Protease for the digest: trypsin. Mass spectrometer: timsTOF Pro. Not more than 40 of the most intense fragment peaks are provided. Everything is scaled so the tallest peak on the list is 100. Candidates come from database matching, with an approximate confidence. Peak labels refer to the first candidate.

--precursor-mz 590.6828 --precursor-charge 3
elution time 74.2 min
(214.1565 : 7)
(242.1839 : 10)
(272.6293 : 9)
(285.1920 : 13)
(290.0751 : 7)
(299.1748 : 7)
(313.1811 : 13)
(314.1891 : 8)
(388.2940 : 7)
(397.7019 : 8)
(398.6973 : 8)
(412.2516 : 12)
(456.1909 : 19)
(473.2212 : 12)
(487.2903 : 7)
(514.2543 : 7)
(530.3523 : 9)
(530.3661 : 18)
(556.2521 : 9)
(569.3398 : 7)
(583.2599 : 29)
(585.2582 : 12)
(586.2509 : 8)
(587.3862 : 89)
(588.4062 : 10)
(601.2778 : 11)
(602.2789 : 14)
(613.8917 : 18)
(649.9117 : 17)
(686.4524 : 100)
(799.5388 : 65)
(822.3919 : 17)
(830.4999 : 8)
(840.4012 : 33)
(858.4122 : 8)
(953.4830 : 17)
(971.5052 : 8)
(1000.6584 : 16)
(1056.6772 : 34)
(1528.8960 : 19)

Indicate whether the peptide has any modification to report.
Yes. Reportable: carbamidomethylation on C4.

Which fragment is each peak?
388.2940 is y3 | 530.3661 is y5 | 587.3862 is y6 | 686.4524 is y7 | 799.5388 is y8 | 1056.6772 is y11 | 613.8917 is y13²⁺ | 1528.8960 is y16 | 313.1811 is b3 | 473.2212 is b4 | 601.2778 is b6 | 858.4122 is b9 | 971.5052 is b10 | 456.1909 is b4-NH3 | 583.2599 is b6-H2O | 840.4012 is b9-H2O | 953.4830 is b10-H2O | 214.1565 is a2 | 285.1920 is a3 | 242.1839 is internal-LK

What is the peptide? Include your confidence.
QLAC(cam)AGIGSLLVGAALKK [99%]

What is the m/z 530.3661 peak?
Ion y5 is the peak at m/z 530.3661: the last 5 residues (AALKK), charge 1+.

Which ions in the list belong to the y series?
y3, y5, y6, y7, y8, y11, y13 and y16.

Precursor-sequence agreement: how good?
Since the calculated m/z is 590.6817, the error works out to +1.8 ppm.